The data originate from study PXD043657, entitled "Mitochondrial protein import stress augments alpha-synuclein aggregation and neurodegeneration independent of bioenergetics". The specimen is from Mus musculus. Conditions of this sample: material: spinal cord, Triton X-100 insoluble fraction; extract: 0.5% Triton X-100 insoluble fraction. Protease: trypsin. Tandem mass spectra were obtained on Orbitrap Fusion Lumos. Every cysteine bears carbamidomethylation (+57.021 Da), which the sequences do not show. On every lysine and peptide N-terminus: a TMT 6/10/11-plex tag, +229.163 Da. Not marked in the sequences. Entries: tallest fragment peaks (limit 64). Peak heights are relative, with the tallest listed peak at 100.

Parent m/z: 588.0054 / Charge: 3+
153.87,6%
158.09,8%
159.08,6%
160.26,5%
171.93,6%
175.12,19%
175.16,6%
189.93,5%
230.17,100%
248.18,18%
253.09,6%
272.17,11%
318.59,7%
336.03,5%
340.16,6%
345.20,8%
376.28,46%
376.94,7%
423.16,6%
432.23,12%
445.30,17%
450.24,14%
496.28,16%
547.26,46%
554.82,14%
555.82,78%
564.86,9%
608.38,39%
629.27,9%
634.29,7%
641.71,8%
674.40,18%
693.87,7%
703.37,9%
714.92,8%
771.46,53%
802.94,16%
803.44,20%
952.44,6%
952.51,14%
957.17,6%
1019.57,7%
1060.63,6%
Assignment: DSN(+0.98)SKPPSNK
P(correct): 99%
Not ruled out: none close
PTMs: deamidation on N3
Molecular formula: C67[13C]12H131N16[15N]3O25
Calculated monoisotopic mass: 1760.9877 Da
Cleavages seen: 7 of 9
Protein: Neurabin-1 (Ppp1r9a, H3BJD6)
Location: 254-263
Matched peaks: intact tag at 230.17, b1 at 345.20, y1 at 376.28, b2 at 432.23, b5²⁺ at 496.28, b3 at 547.26, y6²⁺ at 564.86, y7²⁺ at 608.38, b4 at 634.29, y4 at 674.40, b9²⁺ at 693.87, y5 at 771.46